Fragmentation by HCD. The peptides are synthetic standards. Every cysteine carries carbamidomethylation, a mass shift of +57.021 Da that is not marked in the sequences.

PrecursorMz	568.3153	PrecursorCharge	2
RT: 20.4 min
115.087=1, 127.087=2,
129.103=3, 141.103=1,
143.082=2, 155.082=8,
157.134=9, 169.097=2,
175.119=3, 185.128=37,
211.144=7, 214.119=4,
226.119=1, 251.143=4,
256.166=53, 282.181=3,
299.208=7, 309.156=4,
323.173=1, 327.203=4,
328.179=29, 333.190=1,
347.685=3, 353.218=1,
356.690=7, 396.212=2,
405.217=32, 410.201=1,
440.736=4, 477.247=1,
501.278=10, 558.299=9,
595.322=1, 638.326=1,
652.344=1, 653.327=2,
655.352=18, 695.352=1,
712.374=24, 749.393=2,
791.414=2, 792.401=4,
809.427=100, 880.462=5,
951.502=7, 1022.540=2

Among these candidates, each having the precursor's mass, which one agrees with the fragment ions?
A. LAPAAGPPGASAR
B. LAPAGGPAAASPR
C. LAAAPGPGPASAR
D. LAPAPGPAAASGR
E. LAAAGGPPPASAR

C, that is, LAAAPGPGPASAR.

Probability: 99%
Peak annotations: AA-CO internal 115.087, PG-CO internal 127.087, AP-CO internal 141.103, AA internal 143.082, PG internal 155.082, a2 157.134, AP internal 169.097, y1 175.119, b2 185.128, AAA internal 214.119, APG internal 226.119, b3 256.166, a4 299.208, PGPG internal 309.156, APGP internal 323.173, b4 327.203, y7²⁺ 328.179, y3 333.190, y8-H2O²⁺ 347.685, y8²⁺ 356.690, y9-H2O²⁺ 396.212, y9²⁺ 405.217, PGPAS internal 410.201, y10²⁺ 440.736, PGPGPA internal 477.247, y5 501.278, y6 558.299, y7-NH3 638.326, y7 655.352, y8-NH3 695.352, y8 712.374, y9-H2O 791.414, y9-NH3 792.401, y9 809.427, y10 880.462, y11 951.502, y12 1022.540